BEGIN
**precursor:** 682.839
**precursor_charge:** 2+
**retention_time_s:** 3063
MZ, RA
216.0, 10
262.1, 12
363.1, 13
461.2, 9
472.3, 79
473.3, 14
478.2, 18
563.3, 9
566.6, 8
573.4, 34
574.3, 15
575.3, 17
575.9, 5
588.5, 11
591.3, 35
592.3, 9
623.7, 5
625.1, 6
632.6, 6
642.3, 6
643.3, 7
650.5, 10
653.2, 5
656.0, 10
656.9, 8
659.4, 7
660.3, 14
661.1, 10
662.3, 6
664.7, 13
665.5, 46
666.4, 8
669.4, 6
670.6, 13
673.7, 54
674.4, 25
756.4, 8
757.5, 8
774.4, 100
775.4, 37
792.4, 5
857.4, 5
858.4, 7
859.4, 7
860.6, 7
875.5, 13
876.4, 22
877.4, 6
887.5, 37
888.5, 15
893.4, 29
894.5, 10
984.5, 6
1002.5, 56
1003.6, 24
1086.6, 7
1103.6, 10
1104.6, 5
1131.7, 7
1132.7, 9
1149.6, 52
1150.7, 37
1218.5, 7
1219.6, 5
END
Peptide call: TNFDLSNTPIDK
ID confidence: almost certain, 99%
Other candidates: n/a
Modified residues: none | Chemical formula: C59H93N15O22 | Share of listed intensity explained: 75% | Measured neutral mass: 1363.663 Da
Fragment matches: 216.0 = b2, 262.1 = y2, 363.1 = b3, 461.2 = b4-NH3, 472.3 = y4, 473.3 = y4 isotope, 478.2 = b4, 563.3 = a5, 573.4 = y5, 575.3 = y10 2+, 591.3 = b5, 592.3 = b5 isotope, 660.3 = b6-H2O, 669.4 = y6-H2O, 673.7 = parent-H2O 2+, 756.4 = y7-H2O, 774.4 = y7, 775.4 = y7 isotope, 792.4 = b7, 875.5 = b8-H2O, 876.4 = b8-NH3, 877.4 = b8-NH3 isotope, 887.5 = y8, 888.5 = y8 isotope, 893.4 = b8, 894.5 = b8 isotope, 984.5 = y9-H2O, 1002.5 = y9, 1003.6 = y9 isotope, 1086.6 = b10-NH3, 1103.6 = b10, 1104.6 = b10 isotope, 1131.7 = y10-H2O, 1149.6 = y10, 1150.7 = y10 isotope, 1218.5 = b11, 1219.6 = b11 isotope

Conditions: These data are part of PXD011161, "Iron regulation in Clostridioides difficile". The specimen is from Clostridioides difficile 050-P50-2011. The sample: material: cells (cytoplasmic proteome); genotype: wild type; treatment: high iron; dose: 15 µM iron; time: exponential growth phase; medium: Clostridium difficile minimal medium (CDMM). Cleavage enzyme: trypsin. Which instrument and fragmentation? LTQ Orbitrap Elite and CID. The fragment scans are low resolution (about ±0.5 m/z).